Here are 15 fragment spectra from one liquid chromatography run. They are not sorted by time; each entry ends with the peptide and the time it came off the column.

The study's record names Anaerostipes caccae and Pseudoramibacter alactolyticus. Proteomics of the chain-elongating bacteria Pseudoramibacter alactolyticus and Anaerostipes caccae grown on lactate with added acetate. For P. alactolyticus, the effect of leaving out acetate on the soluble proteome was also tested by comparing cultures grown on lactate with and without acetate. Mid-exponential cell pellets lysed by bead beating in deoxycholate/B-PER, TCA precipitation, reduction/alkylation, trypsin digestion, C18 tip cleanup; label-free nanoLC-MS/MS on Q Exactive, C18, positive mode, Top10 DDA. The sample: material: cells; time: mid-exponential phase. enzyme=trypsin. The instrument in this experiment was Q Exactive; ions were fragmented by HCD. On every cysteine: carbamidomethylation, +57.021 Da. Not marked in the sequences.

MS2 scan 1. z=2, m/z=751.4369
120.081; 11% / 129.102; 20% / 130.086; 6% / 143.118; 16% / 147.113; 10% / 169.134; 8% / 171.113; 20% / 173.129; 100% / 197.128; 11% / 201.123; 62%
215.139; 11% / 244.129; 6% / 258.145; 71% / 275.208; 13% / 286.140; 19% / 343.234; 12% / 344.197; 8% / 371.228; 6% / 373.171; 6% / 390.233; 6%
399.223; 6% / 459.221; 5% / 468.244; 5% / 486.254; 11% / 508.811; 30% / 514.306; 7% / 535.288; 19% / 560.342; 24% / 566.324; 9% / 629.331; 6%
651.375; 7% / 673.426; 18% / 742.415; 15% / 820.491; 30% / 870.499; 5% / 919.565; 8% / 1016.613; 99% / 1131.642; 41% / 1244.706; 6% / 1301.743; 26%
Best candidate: SLGLDPVFLGIDKK - 99%
Ions assigned: 120.081 = immonium F, 129.102 = y1-H2O, 130.086 = y1-NH3, 143.118 = int(LG-CO), 147.113 = y1, 169.134 = int(PV-CO), 171.113 = int(LG), 173.129 = a2, 197.128 = int(PV), 201.123 = b2, 244.129 = int(DK), 258.145 = b3, 275.208 = y2, 286.140 = int(GLD), 343.234 = a4, 344.197 = int(PVF), 371.228 = b4, 390.233 = y3, 399.223 = int(LGLD), 459.221 = int(DPVF), 468.244 = b5-H2O, 486.254 = b5, 508.811 = y9++, 514.306 = int(PVFLG), 560.342 = y5, 566.324 = y10++, 651.375 = y12++, 673.426 = y6, 820.491 = y7, 919.565 = y8, 1016.613 = y9, 1131.642 = y10, 1301.743 = y12
Eluted at 47.0 min

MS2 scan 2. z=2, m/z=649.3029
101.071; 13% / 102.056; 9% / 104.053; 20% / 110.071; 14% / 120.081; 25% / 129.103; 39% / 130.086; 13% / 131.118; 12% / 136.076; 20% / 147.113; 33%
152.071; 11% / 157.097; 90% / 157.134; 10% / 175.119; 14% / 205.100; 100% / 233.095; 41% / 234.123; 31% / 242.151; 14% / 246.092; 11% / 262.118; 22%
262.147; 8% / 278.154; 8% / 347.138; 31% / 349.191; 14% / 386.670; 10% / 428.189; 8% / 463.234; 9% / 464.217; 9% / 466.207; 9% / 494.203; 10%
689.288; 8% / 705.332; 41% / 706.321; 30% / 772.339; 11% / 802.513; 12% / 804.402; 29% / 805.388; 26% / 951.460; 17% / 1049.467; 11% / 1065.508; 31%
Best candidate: TMNFVNQNAMK - 90%
Ions assigned: 101.071 = immonium Q, 104.053 = immonium M, 120.081 = immonium F, 129.103 = y1-H2O, 130.086 = y1-NH3, 147.113 = y1, 205.100 = a2, 233.095 = b2, 234.123 = int(NF-CO), 246.092 = int(MN), 262.118 = int(NF), 278.154 = y2, 347.138 = b3, 349.191 = y3, 428.189 = int(NQNA), 463.234 = y4, 494.203 = b4, 705.332 = y6, 804.402 = y7, 951.460 = y8, 1065.508 = y9
Eluted at 25.8 min

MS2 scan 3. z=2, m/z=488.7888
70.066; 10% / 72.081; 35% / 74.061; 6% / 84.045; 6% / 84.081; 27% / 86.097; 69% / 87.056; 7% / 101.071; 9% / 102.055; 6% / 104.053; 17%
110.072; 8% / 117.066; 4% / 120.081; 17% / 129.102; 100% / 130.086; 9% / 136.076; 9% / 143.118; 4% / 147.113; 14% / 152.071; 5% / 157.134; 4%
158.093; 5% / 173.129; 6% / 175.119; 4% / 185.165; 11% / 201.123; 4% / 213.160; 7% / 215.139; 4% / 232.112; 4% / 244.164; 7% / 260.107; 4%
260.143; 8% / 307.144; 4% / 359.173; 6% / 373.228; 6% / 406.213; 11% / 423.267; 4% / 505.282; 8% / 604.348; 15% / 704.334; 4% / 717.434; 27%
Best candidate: MKIVVCVK - 99%
Ions assigned: 72.081 = immonium V, 84.081 = immonium K-NH3, 86.097 = immonium L/I, 104.053 = immonium M, 129.102 = y1-H2O, 130.086 = y1-NH3, 147.113 = y1, 185.165 = int(IV-CO), 213.160 = int(IV), 232.112 = int(VC-CO), 260.107 = int(VC), 260.143 = b2, 359.173 = int(VVC), 373.228 = b3, 406.213 = y3, 423.267 = y7++, 505.282 = y4, 604.348 = y5, 717.434 = y6
Eluted at 23.0 min

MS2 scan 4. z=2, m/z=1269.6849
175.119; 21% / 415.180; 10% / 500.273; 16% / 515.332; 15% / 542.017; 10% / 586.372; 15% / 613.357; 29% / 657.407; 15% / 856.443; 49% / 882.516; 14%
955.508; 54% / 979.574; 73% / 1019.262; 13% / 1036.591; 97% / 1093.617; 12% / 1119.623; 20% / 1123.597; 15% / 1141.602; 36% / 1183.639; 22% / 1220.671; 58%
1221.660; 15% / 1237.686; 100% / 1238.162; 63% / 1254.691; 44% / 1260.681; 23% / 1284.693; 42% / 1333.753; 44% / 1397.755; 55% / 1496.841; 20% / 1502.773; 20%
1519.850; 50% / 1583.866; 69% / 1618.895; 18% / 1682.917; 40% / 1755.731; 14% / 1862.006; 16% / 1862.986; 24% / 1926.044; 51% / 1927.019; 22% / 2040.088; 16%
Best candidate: LKEELGGEVSVITM[Oxidation]GPPQAAQVIR - 99%
Ions assigned: 175.119 = y1, 500.273 = b4, 515.332 = y4, 586.372 = y5, 613.357 = b5, 657.407 = y6, 856.443 = b8, 882.516 = y8, 955.508 = b9, 979.574 = y9, 1036.591 = y10, 1119.623 = y11-CH4SO, 1123.597 = b11-H2O, 1141.602 = b11, 1183.639 = y11, 1220.671 = y12-CH4SO, 1237.686 = b12-NH3, 1254.691 = b12, 1260.681 = prec-H2O++, 1284.693 = y12, 1397.755 = y13, 1496.841 = y14, 1502.773 = b14, 1583.866 = y15, 1682.917 = y16, 1862.006 = y19-CH4SO, 1926.044 = y19
Eluted at 43.2 min

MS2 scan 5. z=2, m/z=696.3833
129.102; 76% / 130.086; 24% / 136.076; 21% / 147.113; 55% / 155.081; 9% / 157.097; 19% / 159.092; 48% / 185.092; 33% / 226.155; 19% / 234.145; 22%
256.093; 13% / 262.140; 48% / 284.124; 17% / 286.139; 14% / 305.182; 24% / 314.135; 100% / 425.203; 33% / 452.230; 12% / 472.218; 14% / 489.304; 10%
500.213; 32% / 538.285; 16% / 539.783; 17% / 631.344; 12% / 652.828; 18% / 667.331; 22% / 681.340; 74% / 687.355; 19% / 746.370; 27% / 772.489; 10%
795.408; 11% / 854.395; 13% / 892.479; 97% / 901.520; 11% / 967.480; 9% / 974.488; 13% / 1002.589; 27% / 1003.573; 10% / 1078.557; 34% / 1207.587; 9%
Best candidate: M[Oxidation]NKTELVAAIASK - 99%
Ions assigned: 129.102 = y1-H2O, 130.086 = y1-NH3, 147.113 = y1, 234.145 = y2, 305.182 = y3, 452.230 = b8++, 489.304 = y5, 772.489 = y8, 901.520 = y9, 974.488 = b9, 1002.589 = y10
Eluted at 29.7 min

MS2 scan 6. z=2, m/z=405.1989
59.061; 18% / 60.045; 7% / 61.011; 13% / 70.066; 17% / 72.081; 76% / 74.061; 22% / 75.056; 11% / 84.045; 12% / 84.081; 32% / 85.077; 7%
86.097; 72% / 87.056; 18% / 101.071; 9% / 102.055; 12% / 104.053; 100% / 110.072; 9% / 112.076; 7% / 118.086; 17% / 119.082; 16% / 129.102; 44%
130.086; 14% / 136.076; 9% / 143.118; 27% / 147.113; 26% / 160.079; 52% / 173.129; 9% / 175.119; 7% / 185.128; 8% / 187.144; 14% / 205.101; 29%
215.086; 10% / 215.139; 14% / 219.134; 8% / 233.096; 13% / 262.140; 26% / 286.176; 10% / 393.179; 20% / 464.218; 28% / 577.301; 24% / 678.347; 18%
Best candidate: MTLAMDK - 99%
Ions assigned: 74.061 = immonium T, 84.081 = immonium K-NH3, 86.097 = immonium L/I, 104.053 = immonium M, 129.102 = y1-H2O, 130.086 = y1-NH3, 147.113 = y1, 185.128 = int(LA), 187.144 = int(TL-CO), 205.101 = a2, 215.086 = b2-H2O, 215.139 = int(TL), 233.096 = b2, 262.140 = y2, 286.176 = int(TLA), 393.179 = y3, 464.218 = y4, 577.301 = y5, 678.347 = y6
Eluted at 20.3 min

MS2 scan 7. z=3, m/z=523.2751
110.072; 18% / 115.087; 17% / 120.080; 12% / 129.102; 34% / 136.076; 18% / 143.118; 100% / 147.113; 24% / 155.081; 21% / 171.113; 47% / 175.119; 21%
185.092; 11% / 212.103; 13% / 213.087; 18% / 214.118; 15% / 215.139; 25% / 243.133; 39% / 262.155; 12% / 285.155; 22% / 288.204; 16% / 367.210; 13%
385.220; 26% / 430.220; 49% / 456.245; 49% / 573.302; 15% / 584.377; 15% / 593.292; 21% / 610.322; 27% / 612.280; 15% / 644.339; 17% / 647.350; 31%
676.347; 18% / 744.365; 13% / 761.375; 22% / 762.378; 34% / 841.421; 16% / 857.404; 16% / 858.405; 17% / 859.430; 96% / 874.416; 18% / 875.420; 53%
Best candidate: IEVNPGVPDYVHTK - 99%
Ions assigned: 110.072 = immonium H, 129.102 = y1-H2O, 136.076 = immonium Y, 147.113 = y1, 155.081 = int(PG), 185.092 = int(PD-CO), 212.103 = int(NP), 213.087 = int(PD), 214.118 = int(VN), 215.139 = a2, 243.133 = b2, 367.210 = y3-H2O, 385.220 = y3, 430.220 = y7++, 456.245 = b4, 593.292 = b6-NH3, 610.322 = b6, 612.280 = int(PDYVH), 647.350 = y5, 744.365 = y6-H2O, 762.378 = y6, 841.421 = y7-H2O, 859.430 = y7
Eluted at 28.2 min

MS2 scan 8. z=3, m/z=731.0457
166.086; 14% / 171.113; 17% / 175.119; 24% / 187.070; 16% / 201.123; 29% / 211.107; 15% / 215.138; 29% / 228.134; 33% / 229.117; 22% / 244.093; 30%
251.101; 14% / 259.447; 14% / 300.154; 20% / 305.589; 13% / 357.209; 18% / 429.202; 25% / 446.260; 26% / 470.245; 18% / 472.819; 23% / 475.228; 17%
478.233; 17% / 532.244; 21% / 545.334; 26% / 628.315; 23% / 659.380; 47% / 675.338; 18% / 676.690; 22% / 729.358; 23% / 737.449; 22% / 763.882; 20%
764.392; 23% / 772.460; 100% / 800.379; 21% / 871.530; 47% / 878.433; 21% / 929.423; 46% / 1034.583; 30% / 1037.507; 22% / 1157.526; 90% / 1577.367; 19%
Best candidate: DAIEKGADEIDYVINVAEVK - 99%
Ions assigned: 171.113 = int(VA), 187.070 = b2, 201.123 = int(ID-CO), 228.134 = int(IN), 229.117 = int(ID), 244.093 = int(GAD), 300.154 = b3, 357.209 = y3-H2O, 429.202 = b4, 446.260 = y4, 545.334 = y5, 659.380 = y6, 772.460 = y7, 800.379 = b8, 871.530 = y8, 929.423 = b9, 1034.583 = y9, 1157.526 = b11
Eluted at 56.0 min

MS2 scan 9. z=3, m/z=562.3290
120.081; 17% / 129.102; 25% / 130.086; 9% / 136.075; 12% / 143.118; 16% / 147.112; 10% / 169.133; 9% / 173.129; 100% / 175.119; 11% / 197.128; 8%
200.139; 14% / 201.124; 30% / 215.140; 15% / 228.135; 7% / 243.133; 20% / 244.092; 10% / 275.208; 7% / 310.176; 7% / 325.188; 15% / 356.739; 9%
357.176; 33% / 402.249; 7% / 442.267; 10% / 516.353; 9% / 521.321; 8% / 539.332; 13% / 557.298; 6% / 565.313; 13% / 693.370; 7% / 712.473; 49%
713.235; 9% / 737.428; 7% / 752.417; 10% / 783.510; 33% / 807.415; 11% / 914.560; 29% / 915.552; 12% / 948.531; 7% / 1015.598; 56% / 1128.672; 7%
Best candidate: TVLENITMAPVQLKK - 99%
Ions assigned: 129.102 = y1-H2O, 130.086 = y1-NH3, 147.112 = y1, 169.133 = int(PV-CO), 173.129 = a2, 197.128 = int(PV), 200.139 = int(NI-CO), 201.124 = b2, 215.140 = int(IT), 228.135 = int(NI), 243.133 = int(LE), 244.092 = int(EN), 275.208 = y2, 325.188 = int(PVQ), 356.739 = y6++, 357.176 = int(LEN), 516.353 = y4, 557.298 = b5, 712.473 = y6, 783.510 = y7, 914.560 = y8, 1015.598 = y9, 1128.672 = y10
Eluted at 39.8 min

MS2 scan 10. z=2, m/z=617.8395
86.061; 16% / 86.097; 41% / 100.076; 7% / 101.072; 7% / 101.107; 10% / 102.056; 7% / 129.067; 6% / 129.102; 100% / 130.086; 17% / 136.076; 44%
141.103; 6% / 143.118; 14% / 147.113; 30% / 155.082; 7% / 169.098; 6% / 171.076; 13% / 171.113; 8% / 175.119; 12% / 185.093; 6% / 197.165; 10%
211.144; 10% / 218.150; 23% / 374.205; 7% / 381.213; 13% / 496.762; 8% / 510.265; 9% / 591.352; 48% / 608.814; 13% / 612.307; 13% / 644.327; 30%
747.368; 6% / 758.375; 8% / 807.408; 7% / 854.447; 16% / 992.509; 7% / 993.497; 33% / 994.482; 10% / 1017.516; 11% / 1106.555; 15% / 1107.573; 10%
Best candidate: KLGETDPLYAK - 99%
Ions assigned: 86.097 = immonium L/I, 101.107 = a1, 102.056 = immonium E, 129.102 = y1-H2O, 130.086 = y1-NH3, 136.076 = immonium Y, 143.118 = int(LG-CO), 147.113 = y1, 171.113 = int(LG), 211.144 = int(PL), 218.150 = y2, 374.205 = int(PLY), 381.213 = y3, 591.352 = y5, 644.327 = b6, 854.447 = b8, 993.497 = y9, 1017.516 = b9, 1106.555 = y10
Eluted at 20.1 min

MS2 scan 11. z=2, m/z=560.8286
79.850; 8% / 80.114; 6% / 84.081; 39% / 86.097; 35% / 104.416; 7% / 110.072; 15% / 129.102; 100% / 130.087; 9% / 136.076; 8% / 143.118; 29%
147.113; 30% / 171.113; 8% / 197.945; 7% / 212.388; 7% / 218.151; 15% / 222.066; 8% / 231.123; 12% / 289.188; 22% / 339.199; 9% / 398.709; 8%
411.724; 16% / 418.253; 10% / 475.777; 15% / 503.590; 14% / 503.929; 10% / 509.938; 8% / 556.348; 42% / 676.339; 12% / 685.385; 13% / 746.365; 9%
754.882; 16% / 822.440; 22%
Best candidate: GLKHEPGIAAK - 99%
Ions assigned: 84.081 = immonium K-NH3, 86.097 = immonium L/I, 110.072 = immonium H, 129.102 = y1-H2O, 130.087 = y1-NH3, 143.118 = a2, 147.113 = y1, 171.113 = b2, 218.151 = y2, 289.188 = y3, 411.724 = y8++, 418.253 = b4-H2O, 475.777 = y9++, 556.348 = y6, 685.385 = y7, 822.440 = y8
Eluted at 15.1 min

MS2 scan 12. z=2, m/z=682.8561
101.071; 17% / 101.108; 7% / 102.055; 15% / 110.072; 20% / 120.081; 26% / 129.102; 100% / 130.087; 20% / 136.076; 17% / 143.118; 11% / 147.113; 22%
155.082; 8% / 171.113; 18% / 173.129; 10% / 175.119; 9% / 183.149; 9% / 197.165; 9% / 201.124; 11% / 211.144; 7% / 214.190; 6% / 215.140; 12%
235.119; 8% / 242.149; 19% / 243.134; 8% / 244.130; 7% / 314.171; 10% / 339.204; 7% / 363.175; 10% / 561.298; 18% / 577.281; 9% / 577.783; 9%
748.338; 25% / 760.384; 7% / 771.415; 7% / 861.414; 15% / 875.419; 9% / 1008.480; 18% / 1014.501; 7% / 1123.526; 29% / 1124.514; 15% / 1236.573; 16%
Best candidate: KLDFLAQEMNR - 99%
Ions assigned: 101.071 = immonium Q, 101.108 = a1, 102.055 = immonium E, 120.081 = immonium F, 175.119 = y1, 214.190 = a2, 339.204 = b3-H2O, 748.338 = y6, 861.414 = y7, 1008.480 = y8, 1123.526 = y9
Eluted at 33.7 min

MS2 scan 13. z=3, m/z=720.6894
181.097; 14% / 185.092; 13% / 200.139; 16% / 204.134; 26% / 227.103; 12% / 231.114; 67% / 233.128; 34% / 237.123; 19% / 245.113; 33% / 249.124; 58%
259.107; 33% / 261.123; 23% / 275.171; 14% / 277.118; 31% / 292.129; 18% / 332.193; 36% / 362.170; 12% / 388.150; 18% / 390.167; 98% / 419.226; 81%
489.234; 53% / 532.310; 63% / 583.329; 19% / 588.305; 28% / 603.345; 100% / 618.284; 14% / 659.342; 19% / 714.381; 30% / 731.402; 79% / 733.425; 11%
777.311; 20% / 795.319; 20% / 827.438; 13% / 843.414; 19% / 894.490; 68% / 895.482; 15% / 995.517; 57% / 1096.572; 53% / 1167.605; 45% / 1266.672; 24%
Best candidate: EFEPYEVVATTYQAISGAGK - 99%
Ions assigned: 204.134 = y2, 227.103 = int(EP), 233.128 = int(PY-CO), 249.124 = a2, 259.107 = b2-H2O, 261.123 = int(PY), 275.171 = y3, 277.118 = b2, 292.129 = int(YQ), 332.193 = y4, 388.150 = b3-H2O, 390.167 = int(EPY), 419.226 = y5, 489.234 = int(PYEV), 532.310 = y6, 588.305 = int(PYEVV), 603.345 = y7, 659.342 = int(PYEVVA), 714.381 = y8-NH3, 731.402 = y8, 777.311 = b6-H2O, 795.319 = b6, 995.517 = y10, 1096.572 = y11, 1167.605 = y12, 1266.672 = y13
Eluted at 68.3 min

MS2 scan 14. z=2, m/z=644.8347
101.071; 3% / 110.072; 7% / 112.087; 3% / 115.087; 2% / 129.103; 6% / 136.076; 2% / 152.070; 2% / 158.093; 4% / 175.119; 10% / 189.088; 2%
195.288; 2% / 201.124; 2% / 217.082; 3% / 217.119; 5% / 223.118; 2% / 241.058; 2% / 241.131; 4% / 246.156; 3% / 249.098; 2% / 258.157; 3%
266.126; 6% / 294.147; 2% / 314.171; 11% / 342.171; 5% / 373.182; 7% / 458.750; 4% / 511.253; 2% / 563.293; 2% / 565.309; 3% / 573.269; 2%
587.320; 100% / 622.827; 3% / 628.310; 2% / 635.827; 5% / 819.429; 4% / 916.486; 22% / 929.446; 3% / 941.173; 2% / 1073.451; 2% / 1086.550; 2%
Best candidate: DTRPSATLSNAR - 99%
Ions assigned: 112.087 = immonium R-NH3, 158.093 = y1-NH3, 175.119 = y1, 189.088 = a2, 201.124 = int(LS), 217.082 = b2, 246.156 = y2, 258.157 = int(TR), 373.182 = b3, 458.750 = y9++, 587.320 = y11++, 628.310 = b6, 635.827 = prec-H2O++, 819.429 = y8, 916.486 = y9
Eluted at 16.5 min

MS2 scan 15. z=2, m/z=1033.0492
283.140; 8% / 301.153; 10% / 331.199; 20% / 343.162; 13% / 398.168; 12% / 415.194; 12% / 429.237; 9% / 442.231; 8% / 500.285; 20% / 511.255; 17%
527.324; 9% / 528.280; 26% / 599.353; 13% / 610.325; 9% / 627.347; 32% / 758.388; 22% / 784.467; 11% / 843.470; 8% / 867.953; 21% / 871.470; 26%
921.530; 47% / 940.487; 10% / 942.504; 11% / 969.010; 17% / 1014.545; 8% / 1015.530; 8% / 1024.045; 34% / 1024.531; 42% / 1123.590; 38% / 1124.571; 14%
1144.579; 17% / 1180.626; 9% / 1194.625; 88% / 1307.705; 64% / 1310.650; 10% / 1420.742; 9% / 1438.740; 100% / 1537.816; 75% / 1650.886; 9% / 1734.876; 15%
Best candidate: GKDNIVMIASDHTRPVPSK - 99%
Ions assigned: 283.140 = b3-H2O, 301.153 = b3, 331.199 = y3, 343.162 = int(DNI), 398.168 = b4-NH3, 415.194 = b4, 442.231 = int(DNIV), 500.285 = a5, 511.255 = b5-NH3, 527.324 = y5, 528.280 = b5, 599.353 = a6, 610.325 = b6-NH3, 627.347 = b6, 758.388 = b7, 784.467 = y7, 867.953 = b16++, 871.470 = b8, 921.530 = y8, 940.487 = y17++, 942.504 = b9, 1024.045 = prec-H2O++, 1024.531 = prec-NH3++, 1123.590 = y10, 1144.579 = b11, 1194.625 = y11, 1307.705 = y12, 1420.742 = y13-H2O, 1438.740 = y13, 1537.816 = y14, 1650.886 = y15, 1734.876 = b16
Eluted at 23.2 min